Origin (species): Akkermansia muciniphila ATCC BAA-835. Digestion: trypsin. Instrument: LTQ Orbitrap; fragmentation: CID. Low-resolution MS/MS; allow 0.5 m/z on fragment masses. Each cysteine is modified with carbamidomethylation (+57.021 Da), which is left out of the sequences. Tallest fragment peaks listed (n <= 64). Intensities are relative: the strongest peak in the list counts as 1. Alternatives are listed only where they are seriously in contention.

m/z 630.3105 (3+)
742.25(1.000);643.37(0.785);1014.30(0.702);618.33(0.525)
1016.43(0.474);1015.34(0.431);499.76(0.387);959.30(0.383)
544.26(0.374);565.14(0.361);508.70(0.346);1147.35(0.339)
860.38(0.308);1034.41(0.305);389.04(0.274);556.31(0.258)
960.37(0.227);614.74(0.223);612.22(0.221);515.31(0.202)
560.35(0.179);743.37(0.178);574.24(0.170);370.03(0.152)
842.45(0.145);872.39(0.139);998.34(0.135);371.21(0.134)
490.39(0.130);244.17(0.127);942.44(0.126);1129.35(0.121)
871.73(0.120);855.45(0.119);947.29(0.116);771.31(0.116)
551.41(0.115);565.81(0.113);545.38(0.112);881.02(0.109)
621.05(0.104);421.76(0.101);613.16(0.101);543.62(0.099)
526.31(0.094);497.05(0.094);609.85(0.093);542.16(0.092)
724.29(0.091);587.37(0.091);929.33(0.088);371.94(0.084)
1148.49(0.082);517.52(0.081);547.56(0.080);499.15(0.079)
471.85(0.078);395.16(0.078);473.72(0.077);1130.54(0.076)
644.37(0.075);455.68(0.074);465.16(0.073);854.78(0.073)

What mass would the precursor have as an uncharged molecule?
With 1.00728 as the proton mass, (m/z − 1.00728) × 3 = 1887.910 Da.

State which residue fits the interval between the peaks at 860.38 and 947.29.
They sit 86.91 apart, and that matches serine (S) (residue mass 87.03).

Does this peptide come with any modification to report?
No modification to report.

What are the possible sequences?
1. ETDRETGASSLVVMEHK 99%

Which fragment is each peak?
b8-H2O++ 421.76, b9-H2O++ 465.16, y8++ 471.85, b10-H2O++ 508.70, y9++ or y14+++ 515.31, y4 544.26, y4 iso1 545.38, b11++ 574.24, y16+++ 587.37, b12-H2O++ 614.74, y5 643.37, y5 iso1 644.37, y6 742.25, y6 iso1 743.37, b7-H2O 771.31, y7 855.45, b8 860.38, y8 942.44, b9 947.29, b10-H2O 1016.43, b10 1034.41

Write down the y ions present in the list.
y4, y5, y6, y7, y8 and y16.

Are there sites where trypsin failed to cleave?
1 skipped, after R4.

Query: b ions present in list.
b8, b9, b10 and b11.